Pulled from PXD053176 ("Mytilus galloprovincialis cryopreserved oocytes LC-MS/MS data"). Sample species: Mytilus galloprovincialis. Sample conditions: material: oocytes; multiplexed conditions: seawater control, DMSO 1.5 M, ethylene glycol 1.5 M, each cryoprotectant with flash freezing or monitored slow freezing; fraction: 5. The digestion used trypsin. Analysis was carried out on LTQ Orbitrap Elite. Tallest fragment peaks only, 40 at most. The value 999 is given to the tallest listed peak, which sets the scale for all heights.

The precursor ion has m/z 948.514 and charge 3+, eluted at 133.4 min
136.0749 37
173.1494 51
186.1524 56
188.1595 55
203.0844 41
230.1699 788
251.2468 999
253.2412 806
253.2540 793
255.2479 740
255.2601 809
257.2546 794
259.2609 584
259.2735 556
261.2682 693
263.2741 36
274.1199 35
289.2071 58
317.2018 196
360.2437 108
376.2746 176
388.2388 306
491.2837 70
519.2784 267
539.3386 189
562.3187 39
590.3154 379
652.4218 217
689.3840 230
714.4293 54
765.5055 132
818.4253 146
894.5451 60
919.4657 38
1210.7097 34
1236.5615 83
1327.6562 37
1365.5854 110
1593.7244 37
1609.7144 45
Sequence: (+229.16)-SAMAVEESSDEINK(+229.16)EILYK(+229.16)
Probability: 99%
Molecular formula: C116[13C]12H210N25[15N]3O41S
Monoisotopic mass: 2842.5243 Da
Backbone bonds with an ion: 12 of 18
Protein match: VWFD domain-containing protein (MGAL_10B092382A, A0A8B6HNF8)
Residues: 2288-2306
Taxon: Mytilus galloprovincialis
Observed mass: 2842.520 Da
Matched peaks: y1 at 376.2746 | y2 at 539.3386 | y3 at 652.4218 | y4 at 765.5055 | y5 at 894.5451 | b1 at 317.2018 | b2 at 388.2388 | b3 at 519.2784 | b4 at 590.3154 | b5 at 689.3840 | b6 at 818.4253 | b10 at 1236.5615 | a1 at 289.2071 | a2 at 360.2437 | a3 at 491.2837 | a4 at 562.3187 | int AMA at 274.1199 | int EINK(+229.16) at 714.4293 | Imm-Y at 136.0749 | whole tag at 230.1699